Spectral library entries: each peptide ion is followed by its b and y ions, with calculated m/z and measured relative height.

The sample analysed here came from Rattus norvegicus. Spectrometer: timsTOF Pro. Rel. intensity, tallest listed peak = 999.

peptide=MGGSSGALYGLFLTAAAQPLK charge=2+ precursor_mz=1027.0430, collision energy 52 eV
246.091 419 b3
333.123 267 b4
357.250 199 y3
420.155 601 b5
477.176 102 b6
485.308 495 y4
548.213 326 b7
556.345 390 y5
627.382 466 y6
661.297 999 b8
698.420 351 y7
799.467 390 y8
824.361 694 b9
881.382 563 b10
912.551 457 y9
994.466 300 b11
1059.620 677 y10
1141.535 102 b12
1172.704 474 y11
1229.725 889 y12
1254.619 186 b13
1392.789 190 y13
1497.741 220 b16
1505.873 288 y14
1576.910 229 y15

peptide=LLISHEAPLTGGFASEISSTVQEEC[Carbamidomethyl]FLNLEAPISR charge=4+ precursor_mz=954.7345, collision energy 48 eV
262.151 336 y2
375.235 398 y3
472.288 341 y4
538.311 227 b10^2+
543.325 999 y5
564.350 47 b5
566.822 289 b11^2+
595.332 412 b12^2+
668.867 644 b13^2+
672.367 729 y6
693.393 336 b6
704.385 355 b14^2+
747.901 369 b15^2+
764.430 346 b7
785.452 473 y7
812.422 374 b16^2+
853.414 469 y14^2+
899.495 360 y8
912.481 208 b18^2+
955.997 407 b19^2+
974.567 241 b9
1012.579 275 y9
1040.504 151 y18^2+
1075.615 270 b10
1097.046 251 y19^2+
1132.636 275 b11
1159.647 256 y10
1189.658 161 b12
1336.726 251 b13
1371.158 374 y25^2+
1448.720 99 y12

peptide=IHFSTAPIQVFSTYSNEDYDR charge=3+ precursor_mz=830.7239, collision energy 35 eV
453.209 504 y3
498.269 486 b9^2+
547.803 999 b10^2+
621.338 792 b11^2+
697.279 666 y5
748.320 468 y12^2+
796.909 801 b14^2+
867.472 513 b8
897.446 441 b16^2+
898.354 261 y7
961.968 594 b17^2+
1061.417 171 y8
1162.465 315 y9
1249.497 405 y10

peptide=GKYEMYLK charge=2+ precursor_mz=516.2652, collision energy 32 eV
260.197 999 y2
423.260 733 y3
478.230 733 b4
554.301 977 y4
609.270 278 b5
683.343 721 y5
772.333 555 b6
846.407 755 y6
885.417 644 b7

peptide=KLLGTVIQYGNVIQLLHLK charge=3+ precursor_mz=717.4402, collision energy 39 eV
260.197 513 y2
355.270 878 b3
432.787 67 y7^2+
482.321 81 y8^2+
508.811 580 b9^2+
510.340 520 y4
539.343 506 y9^2+
594.343 297 b11^2+
612.408 999 b6
623.424 621 y5
725.492 169 b7
751.482 668 y6
853.551 567 b8
864.567 749 y7
946.062 587 b17^2+
963.635 371 y8
1073.635 398 b10
1077.678 155 y9
1134.699 155 y10
1187.678 270 b11
1286.747 243 b12
1297.763 317 y11

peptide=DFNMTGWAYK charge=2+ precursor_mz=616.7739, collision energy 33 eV
263.103 577 b2
310.176 755 y2
377.146 617 b3
381.213 487 y3
567.293 479 y4
609.234 309 b5
624.314 536 y5
666.255 292 b6
725.362 999 y6
856.402 439 y7
970.445 154 y8

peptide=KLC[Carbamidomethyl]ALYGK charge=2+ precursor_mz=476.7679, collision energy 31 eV
367.198 865 y3
402.217 325 b3
473.254 282 b4
480.282 258 y4
551.319 488 y5
586.338 287 b5
711.349 770 y6
749.401 363 b6
824.433 999 y7

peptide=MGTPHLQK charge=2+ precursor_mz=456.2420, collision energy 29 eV
275.171 917 y2
388.255 587 y3
524.229 268 b5
525.314 783 y4
622.367 639 y5
637.313 536 b6
723.415 999 y6
780.436 731 y7